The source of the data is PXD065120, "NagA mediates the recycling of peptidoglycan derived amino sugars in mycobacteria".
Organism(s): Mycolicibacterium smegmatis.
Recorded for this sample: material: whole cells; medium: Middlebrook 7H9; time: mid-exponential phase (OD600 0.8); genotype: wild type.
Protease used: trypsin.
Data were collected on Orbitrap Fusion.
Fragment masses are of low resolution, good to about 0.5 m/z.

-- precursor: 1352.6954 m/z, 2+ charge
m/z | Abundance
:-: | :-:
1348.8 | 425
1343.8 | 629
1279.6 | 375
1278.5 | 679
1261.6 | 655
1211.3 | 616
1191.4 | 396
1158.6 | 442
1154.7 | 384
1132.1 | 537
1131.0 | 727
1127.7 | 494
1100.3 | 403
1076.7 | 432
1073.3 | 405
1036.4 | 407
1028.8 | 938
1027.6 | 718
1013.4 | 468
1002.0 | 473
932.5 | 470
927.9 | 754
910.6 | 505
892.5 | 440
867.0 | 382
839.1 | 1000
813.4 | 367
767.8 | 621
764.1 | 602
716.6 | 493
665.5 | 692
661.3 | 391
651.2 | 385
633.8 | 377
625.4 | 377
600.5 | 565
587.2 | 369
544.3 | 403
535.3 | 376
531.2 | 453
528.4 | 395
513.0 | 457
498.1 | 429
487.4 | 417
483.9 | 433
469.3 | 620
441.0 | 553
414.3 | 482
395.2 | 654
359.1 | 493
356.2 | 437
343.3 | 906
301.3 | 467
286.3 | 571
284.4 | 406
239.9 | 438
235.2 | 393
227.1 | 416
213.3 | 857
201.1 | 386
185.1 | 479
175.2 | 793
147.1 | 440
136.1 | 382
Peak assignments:
175.2 → y1
213.3 → b2
284.4 → b3
343.3 → y3
414.3 → y4
528.4 → y6
600.5 → b7
665.5 → y7
910.6 → b11-H2O
932.5 → y10
1211.3 → y28++
1278.5 → y14
1279.6 → y14 isotope
1343.8 → precursor-H2O++
Peptide: VIASTGADAAAALSGAVGAMSGPLHGGAPAR (0.90)
Molecular formula: C114H190N36O38S
Precursor mass error: +0.0 ppm
Share of listed intensity explained: 25%
Protein: citrate synthase (unknown stereospecificity) (MSMEG_5676, A0R421)
Protein positions: 187-217
Species: Mycolicibacterium smegmatis
Observed mass: 2703.376 Da
Stretches of unproven order: V1-I2, S4-A7, D8-V17, G18-S21, G22-L24, P29-A30